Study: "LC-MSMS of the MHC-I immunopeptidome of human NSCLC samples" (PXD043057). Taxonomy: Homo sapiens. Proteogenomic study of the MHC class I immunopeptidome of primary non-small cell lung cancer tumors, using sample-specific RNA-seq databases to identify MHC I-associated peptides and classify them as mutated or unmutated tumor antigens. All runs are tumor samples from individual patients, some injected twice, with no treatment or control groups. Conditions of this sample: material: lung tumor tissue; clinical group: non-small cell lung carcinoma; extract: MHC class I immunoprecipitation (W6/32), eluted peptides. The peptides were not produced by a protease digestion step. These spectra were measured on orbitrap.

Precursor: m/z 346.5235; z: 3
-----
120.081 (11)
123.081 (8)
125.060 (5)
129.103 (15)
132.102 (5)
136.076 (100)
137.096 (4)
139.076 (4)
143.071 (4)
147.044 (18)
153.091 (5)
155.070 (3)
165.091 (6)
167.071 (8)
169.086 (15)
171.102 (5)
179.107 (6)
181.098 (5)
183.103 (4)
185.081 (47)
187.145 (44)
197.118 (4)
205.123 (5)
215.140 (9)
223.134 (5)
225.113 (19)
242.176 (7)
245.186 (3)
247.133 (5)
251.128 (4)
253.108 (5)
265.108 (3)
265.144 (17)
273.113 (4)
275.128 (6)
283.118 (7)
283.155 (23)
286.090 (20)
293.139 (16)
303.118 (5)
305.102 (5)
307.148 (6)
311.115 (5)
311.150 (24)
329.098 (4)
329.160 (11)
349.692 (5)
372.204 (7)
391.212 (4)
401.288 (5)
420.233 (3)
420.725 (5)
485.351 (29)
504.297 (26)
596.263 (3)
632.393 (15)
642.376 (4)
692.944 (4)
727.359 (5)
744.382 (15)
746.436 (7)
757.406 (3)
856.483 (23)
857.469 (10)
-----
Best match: YQNKCRLI (confidence 0.99)
Modifications: none | Chemical formula: C45H76N14O12S | Calculated mass: 1036.5488 Da | Precursor neutral mass: 1036.549 Da
Ion assignments:
  132.10 y(1)
  136.08 Imm-Y
  245.19 y(2)
  401.29 y(3)
  504.30 y(4)
  632.39 y(5)
  746.44 y(6)
  857.47 y(7)-NH3